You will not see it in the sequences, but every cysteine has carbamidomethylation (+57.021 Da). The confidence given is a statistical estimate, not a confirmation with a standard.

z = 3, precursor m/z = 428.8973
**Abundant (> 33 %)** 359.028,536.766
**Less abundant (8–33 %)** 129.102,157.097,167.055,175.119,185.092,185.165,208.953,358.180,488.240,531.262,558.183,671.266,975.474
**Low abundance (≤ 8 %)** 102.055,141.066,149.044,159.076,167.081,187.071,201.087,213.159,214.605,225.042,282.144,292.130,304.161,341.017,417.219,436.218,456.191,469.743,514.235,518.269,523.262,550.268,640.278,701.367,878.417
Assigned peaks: y1 = 175.119; y2 = 304.161; y7 = 878.417; y8 = 975.474; y8 2+ = 488.240; y9 2+ = 536.766; y9 3+ = 358.180; b2 = 213.159; a2 = 185.165; Imm-E = 102.055
Possible peptides: {"VLPPSTEKEER": "99%"}
Modifications: none; Elemental formula: C55H93N15O20; Theoretical neutral mass: 1283.6721 Da; Mass error: -1.6 ppm; Bond coverage: 5 of 10; Stretches of unproven order: V1-L2, S5-E9
Probable second peptide in the scan: SPPPGM[+15.9949]GLNQNR (3+, m/z 428.54): b2 = 185.092; b3 = 282.144; y3 = 417.219; b5 = 436.218; y4 = 531.262; b7 = 640.278; y6 = 701.367

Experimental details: Biological source: Mus musculus. Recorded for this sample: material: brain lysate; extract: RNA pulldown eluate (biotin elution). Digestion was done with trypsin. Data acquired on Q Exactive HF.